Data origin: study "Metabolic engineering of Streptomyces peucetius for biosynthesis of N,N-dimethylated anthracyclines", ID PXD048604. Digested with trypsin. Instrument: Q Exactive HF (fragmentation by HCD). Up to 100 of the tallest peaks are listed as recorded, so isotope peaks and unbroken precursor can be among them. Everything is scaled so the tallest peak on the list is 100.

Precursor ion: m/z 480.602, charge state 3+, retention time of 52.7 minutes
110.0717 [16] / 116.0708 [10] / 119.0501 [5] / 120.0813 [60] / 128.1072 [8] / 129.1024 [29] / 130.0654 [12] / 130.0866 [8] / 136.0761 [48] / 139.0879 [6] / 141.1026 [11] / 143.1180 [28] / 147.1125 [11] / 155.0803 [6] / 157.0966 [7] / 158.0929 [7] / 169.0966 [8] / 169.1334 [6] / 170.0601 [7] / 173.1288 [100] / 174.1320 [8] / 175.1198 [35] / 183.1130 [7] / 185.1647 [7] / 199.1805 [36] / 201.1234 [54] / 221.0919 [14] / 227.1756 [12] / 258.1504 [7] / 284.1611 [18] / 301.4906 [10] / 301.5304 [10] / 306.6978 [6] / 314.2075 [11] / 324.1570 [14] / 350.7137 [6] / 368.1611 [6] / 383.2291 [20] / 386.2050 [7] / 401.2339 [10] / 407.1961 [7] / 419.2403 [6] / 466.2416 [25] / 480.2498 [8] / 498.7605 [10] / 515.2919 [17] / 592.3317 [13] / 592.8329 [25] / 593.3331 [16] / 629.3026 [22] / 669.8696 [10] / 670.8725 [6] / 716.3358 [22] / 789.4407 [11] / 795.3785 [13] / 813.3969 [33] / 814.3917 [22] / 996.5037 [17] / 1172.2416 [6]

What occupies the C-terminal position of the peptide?
R, that is, arginine.

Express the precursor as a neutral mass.
A neutral mass of 1438.784 Da follows from (m/z − 1.00728) × 3.

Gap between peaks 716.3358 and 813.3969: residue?
Peak-to-peak difference 97.0611; matches proline (P), residue mass 97.0528.

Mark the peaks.
m/z 175.1198: y(1)
m/z 466.2416: y(4)
m/z 629.3026: y(5)
m/z 716.3358: y(6)
m/z 813.3969: y(7)
m/z 407.1961: y(7)^2
m/z 201.1234: b(2)
m/z 401.2339: b(4)
m/z 158.0929: y(1)-NH3
m/z 795.3785: y(7)-H2O
m/z 183.1130: b(2)-H2O
m/z 284.1611: b(3)-H2O
m/z 383.2291: b(4)-H2O
m/z 173.1288: a(2)
m/z 199.1805: II-CO internal
m/z 221.0919: YG internal
m/z 227.1756: II internal
m/z 314.2075: ITV internal
m/z 136.0761: immonium Y
m/z 174.1320: a(2) M+1

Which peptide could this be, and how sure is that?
{"SITVIIPSYGYAR": "99%"}